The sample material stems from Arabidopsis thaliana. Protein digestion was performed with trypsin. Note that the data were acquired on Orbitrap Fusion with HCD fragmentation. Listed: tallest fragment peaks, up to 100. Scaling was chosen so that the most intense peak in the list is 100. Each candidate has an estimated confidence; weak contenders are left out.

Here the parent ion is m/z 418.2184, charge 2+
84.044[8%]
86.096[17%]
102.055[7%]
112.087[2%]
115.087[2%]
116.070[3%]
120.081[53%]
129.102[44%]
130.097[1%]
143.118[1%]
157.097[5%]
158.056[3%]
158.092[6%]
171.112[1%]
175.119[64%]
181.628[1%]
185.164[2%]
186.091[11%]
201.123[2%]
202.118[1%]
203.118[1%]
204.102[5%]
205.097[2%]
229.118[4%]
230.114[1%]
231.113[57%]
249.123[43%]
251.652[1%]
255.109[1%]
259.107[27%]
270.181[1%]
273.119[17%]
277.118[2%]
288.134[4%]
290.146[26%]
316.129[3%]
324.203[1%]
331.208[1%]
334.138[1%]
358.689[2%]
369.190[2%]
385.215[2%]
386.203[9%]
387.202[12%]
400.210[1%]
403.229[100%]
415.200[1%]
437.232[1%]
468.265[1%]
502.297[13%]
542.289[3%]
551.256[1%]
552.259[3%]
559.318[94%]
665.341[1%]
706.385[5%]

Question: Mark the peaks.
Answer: {"175.119": "y1", "290.146": "y2", "403.229": "y3", "502.297": "y4", "251.652": "y4(2+)", "559.318": "y5", "706.385": "y6", "277.118": "b2", "334.138": "b3", "158.092": "y1-NH3", "273.119": "y2-NH3", "385.215": "y3-H2O", "386.203": "y3-NH3", "542.289": "y5-NH3", "259.107": "b2-H2O", "316.129": "b3-H2O", "415.200": "b4-H2O", "102.055": "a1", "249.123": "a2", "129.102": "int GV-CO", "157.097": "int GV", "201.123": "int ID-CO", "205.097": "int FG", "229.118": "int ID", "270.181": "int GVI", "84.044": "immonium E-H2O", "86.096": "immonium L/I", "112.087": "immonium R-NH3", "120.081": "immonium F"}

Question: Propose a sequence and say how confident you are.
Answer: EFGVIDR
Match probability: 99%

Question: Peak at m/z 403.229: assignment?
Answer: The peak at m/z 403.229 is y3: the last 3 residues (IDR), charge 1+.

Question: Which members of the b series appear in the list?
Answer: b2 and b3.

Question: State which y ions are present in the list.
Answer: y1, y2, y3, y4, y5 and y6.

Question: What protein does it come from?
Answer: ATP-dependent Clp protease proteolytic subunit-related protein 3, chloroplastic (CLPR3, Q8L770), residues 295 to 301; it is shared, with other genes numbering 4.